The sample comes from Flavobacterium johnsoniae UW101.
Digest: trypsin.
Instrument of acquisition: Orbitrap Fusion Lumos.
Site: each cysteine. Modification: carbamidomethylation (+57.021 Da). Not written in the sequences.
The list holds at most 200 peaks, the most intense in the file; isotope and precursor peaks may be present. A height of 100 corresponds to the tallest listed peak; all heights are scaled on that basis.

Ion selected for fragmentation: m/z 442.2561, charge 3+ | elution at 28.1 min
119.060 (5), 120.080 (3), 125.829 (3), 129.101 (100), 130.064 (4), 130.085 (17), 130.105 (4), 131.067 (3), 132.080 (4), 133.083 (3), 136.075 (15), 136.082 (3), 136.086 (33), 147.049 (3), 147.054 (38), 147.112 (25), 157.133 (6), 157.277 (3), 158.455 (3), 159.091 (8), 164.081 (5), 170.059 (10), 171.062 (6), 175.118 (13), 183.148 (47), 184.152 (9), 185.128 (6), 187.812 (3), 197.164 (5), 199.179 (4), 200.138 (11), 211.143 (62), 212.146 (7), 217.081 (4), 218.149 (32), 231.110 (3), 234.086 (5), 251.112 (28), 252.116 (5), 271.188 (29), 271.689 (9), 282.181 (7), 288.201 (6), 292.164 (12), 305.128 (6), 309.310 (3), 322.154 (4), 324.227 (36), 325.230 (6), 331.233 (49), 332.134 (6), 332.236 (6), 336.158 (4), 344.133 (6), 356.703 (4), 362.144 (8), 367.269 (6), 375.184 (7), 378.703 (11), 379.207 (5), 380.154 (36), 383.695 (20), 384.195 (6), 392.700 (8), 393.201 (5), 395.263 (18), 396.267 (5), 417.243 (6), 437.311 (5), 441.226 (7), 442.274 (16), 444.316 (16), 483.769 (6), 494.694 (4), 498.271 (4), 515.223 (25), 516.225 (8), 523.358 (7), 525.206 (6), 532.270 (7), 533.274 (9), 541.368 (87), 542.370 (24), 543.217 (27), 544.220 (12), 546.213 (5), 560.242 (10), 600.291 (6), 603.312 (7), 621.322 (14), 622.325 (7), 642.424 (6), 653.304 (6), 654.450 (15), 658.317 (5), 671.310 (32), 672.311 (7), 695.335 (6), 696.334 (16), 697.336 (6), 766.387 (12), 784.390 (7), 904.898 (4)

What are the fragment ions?
y1-H2O at 129.101, y1-NH3 at 130.085, y1-H2O iso1 at 130.105, immonium Y at 136.075, a1 at 136.086, y1 at 147.112, internal IA-CO at 157.133, b1 at 164.081, internal IP-CO at 183.148, internal IP-CO iso1 at 184.152, internal IA at 185.128, y2-H2O at 200.138, internal IP at 211.143, internal IP iso1 at 212.146, internal SE at 217.081, y2 at 218.149, b2 at 251.112, b2 iso1 at 252.116, y5(2+) at 271.188, y5(2+) iso1 at 271.689, internal YK at 292.164, internal IPI at 324.227, internal IPI iso1 at 325.230, y3 at 331.233, y3 iso1 at 332.236, b5(2+) at 336.158, b3-H2O at 362.144, b3 at 380.154, b6-H2O(2+) at 383.695, b6-H2O(2+) iso1 at 384.195, b6(2+) at 392.700, b6(2+) iso1 at 393.201, internal PIIA at 395.263, internal PIIA iso1 at 396.267, internal IPII at 437.311, y4 at 444.316, a4 at 515.223, a4 iso1 at 516.225, b4-H2O at 525.206, y5 at 541.368, y5 iso1 at 542.370, b4 at 543.217, b4 iso1 at 544.220, b5-H2O at 653.304, y6 at 654.450, b5 at 671.310, b5 iso1 at 672.311, b6-H2O at 766.387, b6 at 784.390

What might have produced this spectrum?
1. (+26)-HSEYKIPIIAK, probable

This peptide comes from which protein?
Pyruvate kinase (Fjoh_1141, A5FKV1), residues 212 to 222.

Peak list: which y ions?
y1, y2, y3, y4, y5 and y6.

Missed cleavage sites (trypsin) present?
1 missed, following K5.